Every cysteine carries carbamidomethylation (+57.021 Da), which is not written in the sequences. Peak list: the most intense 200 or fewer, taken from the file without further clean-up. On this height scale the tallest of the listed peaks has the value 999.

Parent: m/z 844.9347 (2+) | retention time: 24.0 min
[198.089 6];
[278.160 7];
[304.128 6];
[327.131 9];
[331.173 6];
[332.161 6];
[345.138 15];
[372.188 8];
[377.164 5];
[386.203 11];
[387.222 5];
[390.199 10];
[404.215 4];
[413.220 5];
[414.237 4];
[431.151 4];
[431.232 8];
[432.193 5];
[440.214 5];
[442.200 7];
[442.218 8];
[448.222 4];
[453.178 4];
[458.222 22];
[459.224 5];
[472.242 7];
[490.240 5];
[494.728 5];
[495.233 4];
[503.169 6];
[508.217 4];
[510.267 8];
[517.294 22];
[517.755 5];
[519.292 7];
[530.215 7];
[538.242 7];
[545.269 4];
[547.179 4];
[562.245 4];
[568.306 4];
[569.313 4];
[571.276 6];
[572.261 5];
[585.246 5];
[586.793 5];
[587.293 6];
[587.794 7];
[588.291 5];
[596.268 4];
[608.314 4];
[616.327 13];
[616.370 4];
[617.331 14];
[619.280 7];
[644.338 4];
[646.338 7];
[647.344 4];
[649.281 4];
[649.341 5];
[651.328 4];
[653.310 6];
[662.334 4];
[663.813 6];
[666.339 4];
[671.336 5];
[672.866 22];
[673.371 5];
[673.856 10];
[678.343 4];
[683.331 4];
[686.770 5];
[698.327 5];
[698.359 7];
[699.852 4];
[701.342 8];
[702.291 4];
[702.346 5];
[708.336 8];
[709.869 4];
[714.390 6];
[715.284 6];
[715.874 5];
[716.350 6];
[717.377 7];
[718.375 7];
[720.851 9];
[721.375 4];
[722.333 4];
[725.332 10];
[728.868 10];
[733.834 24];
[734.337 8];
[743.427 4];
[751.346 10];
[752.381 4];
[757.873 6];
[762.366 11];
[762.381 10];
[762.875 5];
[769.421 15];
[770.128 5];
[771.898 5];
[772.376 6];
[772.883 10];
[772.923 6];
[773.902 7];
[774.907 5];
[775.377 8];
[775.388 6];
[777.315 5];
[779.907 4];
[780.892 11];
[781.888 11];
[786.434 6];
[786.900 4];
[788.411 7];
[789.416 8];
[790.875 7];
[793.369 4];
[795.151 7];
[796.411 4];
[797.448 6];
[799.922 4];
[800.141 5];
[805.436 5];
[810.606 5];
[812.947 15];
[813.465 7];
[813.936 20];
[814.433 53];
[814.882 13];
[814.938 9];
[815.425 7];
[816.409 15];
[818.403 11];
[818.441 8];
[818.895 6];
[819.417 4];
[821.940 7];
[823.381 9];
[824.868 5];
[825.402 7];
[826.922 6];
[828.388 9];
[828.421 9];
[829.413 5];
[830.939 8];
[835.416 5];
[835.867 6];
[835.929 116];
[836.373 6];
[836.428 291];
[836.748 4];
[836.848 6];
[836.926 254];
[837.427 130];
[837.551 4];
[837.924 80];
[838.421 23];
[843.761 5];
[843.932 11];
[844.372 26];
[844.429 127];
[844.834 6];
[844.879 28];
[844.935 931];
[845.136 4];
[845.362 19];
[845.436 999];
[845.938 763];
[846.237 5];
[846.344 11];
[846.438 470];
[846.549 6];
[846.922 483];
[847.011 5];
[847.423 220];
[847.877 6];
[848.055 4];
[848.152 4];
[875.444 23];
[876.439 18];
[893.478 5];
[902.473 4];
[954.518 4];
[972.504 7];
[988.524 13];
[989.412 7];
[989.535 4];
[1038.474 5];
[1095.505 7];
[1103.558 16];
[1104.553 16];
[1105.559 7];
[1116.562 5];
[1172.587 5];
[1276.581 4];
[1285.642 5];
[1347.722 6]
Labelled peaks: y3 +QEK at 404.215 | y4 +L at 517.294 | y5 +E at 646.338 | y6 +A at 717.377 | y7 +A at 788.411 | y8 +S at 875.444 | y9 +L at 988.524 | y10 +D at 1103.558 | y11^2 +K at 616.327 | y12^2 +I at 672.866 | b3 +QSE at 345.138 | b4 +I at 458.222 | b6 +KD at 701.342 | b7 +L at 814.433 | b9 +SA at 972.504 | b11 +AE at 1172.587 | b11^2 at 586.793 | b12 +L at 1285.642 | y3-18 at 386.203 | y13-17^2 at 728.868 | y14-18^2 at 771.898 | b2-18 at 198.089 | b3-18 at 327.131 | b4-18 at 440.214 | b5-18 at 568.306 | b6-18 at 683.331 | b7-18 at 796.411 | b13-18^2 at 698.359 | a7 at 786.434 | precursor-18^2 at 835.929 | precursor-17^2 at 836.428 | precursor^2 at 844.935 | b4 iso1 at 459.224 | b11^2 iso1 at 587.293 | b11^2 iso2 at 587.794 | b11^2 iso3 at 588.291 | y5 iso1 at 647.344 | y12^2 iso1 at 673.371 | b6 iso1 at 702.346 | precursor-17^2 iso1 at 836.926 | precursor-17^2 iso2 at 837.427 | precursor-17^2 iso3 at 837.924 | precursor^2 iso1 at 845.436 | precursor^2 iso2 at 845.938 | precursor^2 iso3 at 846.438 | y9 iso1 at 989.535 | y10 iso1 at 1104.553 | y10 iso2 at 1105.559
Candidate peptides:
1) QSEIKDLSAAELQEK (prob. 99%)
Modified residues: none; Elemental formula: C71H121N19O28; Error: -4.7 ppm; Matched intensity: 70%; Protein: Large ribosomal subunit protein uL29 (rpmC, A0A1G5J796); Order taken from the database: Q1-E3, Q13-K15

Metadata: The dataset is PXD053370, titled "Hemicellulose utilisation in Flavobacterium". Organism: Flavobacterium sp. F52. Conditions of this sample: strain: DSM2064 (UW101); material: whole cells; medium: minimal A medium with glucose. The peptides result from digestion with trypsin. Spectra from Orbitrap Fusion.